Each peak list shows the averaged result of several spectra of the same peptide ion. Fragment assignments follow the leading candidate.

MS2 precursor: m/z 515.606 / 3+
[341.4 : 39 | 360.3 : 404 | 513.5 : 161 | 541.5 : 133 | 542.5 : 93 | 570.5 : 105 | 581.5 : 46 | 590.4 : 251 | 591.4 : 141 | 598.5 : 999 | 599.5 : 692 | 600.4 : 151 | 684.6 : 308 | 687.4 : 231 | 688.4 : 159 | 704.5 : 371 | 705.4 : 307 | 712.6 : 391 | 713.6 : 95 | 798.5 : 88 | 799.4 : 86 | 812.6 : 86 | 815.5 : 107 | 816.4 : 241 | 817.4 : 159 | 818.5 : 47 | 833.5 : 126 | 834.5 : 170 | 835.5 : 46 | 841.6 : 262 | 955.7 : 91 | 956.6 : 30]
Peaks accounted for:
- 360.3: y3
- 590.4: y5
- 705.4: y6
- 834.5: y7
- 341.4: b3
- 541.5: b5
- 598.5: b6
- 955.7: b9
- 687.4: y6-H2O
- 816.4: y7-H2O
- 581.5: b6-NH3
- 513.5: a5
- 570.5: a6
- 817.4: y7-H2O+i
- 835.5: y7+i
- 956.6: b9+i
Best candidate: RLASIGLEN[+0.9840]TEANR
Confidence in the match: fairly confident, 95%
Chemical formula: C63H109N21O24
Theoretical neutral mass: 1543.7954 Da
Matched intensity: 52%
Order not fixed by the main ion series: R1-A3, S4-I5, T10-E11, A12-R14

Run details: Taxonomy: Zea mays. The data were collected using HCD fragmentation. Fragment m/z values are accurate only to about 0.5.